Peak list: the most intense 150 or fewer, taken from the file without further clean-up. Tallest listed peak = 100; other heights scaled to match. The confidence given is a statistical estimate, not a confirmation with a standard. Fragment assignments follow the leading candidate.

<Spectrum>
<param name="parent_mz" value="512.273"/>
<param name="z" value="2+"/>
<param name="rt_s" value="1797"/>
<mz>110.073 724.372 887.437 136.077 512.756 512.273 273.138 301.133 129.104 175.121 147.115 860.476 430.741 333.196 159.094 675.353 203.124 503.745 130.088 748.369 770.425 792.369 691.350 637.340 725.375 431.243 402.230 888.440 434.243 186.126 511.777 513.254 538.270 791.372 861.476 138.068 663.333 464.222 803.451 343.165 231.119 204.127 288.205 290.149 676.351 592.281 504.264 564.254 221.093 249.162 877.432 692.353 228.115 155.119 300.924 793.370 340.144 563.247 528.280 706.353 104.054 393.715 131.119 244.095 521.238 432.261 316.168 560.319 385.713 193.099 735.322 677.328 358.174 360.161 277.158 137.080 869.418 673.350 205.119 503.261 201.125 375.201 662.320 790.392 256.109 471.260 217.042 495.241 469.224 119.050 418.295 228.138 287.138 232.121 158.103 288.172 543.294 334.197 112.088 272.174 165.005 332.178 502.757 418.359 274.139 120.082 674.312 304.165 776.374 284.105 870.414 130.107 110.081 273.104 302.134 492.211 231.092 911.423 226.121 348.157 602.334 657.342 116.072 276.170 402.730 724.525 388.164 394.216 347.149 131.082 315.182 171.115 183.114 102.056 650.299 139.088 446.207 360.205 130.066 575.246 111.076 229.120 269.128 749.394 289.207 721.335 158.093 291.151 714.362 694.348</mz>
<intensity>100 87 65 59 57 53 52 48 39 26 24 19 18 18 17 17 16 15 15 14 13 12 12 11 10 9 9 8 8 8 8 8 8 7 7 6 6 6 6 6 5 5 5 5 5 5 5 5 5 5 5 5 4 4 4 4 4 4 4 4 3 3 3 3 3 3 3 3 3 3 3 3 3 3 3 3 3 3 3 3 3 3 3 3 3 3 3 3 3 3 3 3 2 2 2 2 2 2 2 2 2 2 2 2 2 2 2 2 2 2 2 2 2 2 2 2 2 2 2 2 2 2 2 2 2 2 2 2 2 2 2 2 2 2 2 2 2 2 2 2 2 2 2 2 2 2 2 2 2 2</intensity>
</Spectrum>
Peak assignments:
| m/z | ion |
|---|---|
| 147.12 | y1 |
| 333.20 | y2 |
| 432.26 | y3 |
| 675.35 | y5 |
| 803.45 | y6 |
| 402.23 | y6 2+ |
| 860.48 | y7 |
| 430.74 | y7 2+ |
| 221.09 | b2 |
| 464.22 | b4 |
| 592.28 | b5 |
| 691.35 | b6 |
| 877.43 | b7 |
| 129.10 | y1-H2O |
| 130.09 | y1-NH3 |
| 316.17 | y2-NH3 |
| 543.29 | y4-NH3 |
| 657.34 | y5-H2O |
| 393.72 | y6-NH3 2+ |
| 446.21 | b4-H2O |
| 193.10 | a2 |
| 512.27 | p 2+ |
| 343.17 | DQV internal |
| 471.26 | KDQV internal |
| 136.08 | immonium Y |
| 159.09 | immonium W |
| 130.11 | y1-H2O M+1 |
| 137.08 | immonium Y M+1 |
| 334.20 | y2 M+1 |
| 394.22 | y6-NH3 2+ M+1 |
| 402.73 | y6 2+ M+1 |
| 431.24 | y7 2+ M+1 |
| 676.35 | y5 M+1 |
| 692.35 | b6 M+1 |
| 861.48 | y7 M+1 |
Sequences that fit:
- YGKDQVWK | 99%
Modifications: none; Elemental formula: C48H70N12O13; Theoretical neutral mass: 1022.5185 Da; Share of listed intensity explained: 32%; Backbone bonds with an ion: 7 of 7; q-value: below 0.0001
Apparently also in the isolation window: HYSVYAER (2+, m/z 512.75): y1 175.12, b2 301.13, y2 304.17, y3 375.20, b3 388.16, y4 538.27, y5 637.34, b5 650.30, b6 721.34, y6 724.37, y7 887.44

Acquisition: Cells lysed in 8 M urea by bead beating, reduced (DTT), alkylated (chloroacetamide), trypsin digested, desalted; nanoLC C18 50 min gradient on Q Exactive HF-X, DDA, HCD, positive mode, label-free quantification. Conditions of this sample: material: bacterial cells; medium: meat simulation medium; time: exponential growth phase. Proteins were digested with trypsin. Fragmentation by HCD; spectra measured on Q Exactive HF-X.